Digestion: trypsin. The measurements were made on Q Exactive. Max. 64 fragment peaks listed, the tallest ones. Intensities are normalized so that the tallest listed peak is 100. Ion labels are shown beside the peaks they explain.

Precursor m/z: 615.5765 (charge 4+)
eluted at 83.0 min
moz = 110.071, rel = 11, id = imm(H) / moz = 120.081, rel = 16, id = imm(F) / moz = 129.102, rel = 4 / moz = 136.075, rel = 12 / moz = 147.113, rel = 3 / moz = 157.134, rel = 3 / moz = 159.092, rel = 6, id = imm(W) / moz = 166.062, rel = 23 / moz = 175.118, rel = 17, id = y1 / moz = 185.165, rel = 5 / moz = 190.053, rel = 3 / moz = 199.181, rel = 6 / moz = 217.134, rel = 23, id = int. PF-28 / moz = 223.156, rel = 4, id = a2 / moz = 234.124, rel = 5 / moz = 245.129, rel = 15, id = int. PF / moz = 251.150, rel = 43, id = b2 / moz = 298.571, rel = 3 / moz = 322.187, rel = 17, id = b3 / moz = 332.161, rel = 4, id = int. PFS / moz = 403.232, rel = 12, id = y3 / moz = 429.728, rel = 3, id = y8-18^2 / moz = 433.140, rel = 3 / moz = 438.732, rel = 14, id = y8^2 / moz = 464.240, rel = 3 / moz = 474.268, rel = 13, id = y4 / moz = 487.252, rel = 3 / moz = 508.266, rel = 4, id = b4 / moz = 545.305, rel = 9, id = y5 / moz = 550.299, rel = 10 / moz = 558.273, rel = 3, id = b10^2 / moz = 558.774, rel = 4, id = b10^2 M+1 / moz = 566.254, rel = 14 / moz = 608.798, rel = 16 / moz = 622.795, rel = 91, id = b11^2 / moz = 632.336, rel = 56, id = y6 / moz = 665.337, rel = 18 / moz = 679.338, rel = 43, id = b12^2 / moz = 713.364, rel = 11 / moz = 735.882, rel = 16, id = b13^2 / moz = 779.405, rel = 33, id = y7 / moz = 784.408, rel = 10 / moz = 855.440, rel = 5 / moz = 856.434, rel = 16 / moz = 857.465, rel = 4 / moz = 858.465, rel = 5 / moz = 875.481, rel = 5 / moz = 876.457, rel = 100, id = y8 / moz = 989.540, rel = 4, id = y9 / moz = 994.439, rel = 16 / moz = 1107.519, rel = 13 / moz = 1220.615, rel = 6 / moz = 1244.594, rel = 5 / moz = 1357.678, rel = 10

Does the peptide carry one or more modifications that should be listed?
No, nothing to report.

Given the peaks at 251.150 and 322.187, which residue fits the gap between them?
It works out to 71.037, which fits alanine (A) (residue mass 71.037).

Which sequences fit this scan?
IHAWVQEHGGEIIIPFSAAVER
How sure: very strong, 99%
Competing matches: none

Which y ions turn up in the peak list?
y1, y3, y4, y5, y6, y7, y8 and y9.

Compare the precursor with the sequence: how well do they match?
Theory gives m/z 615.5762; the error is then +0.5 ppm.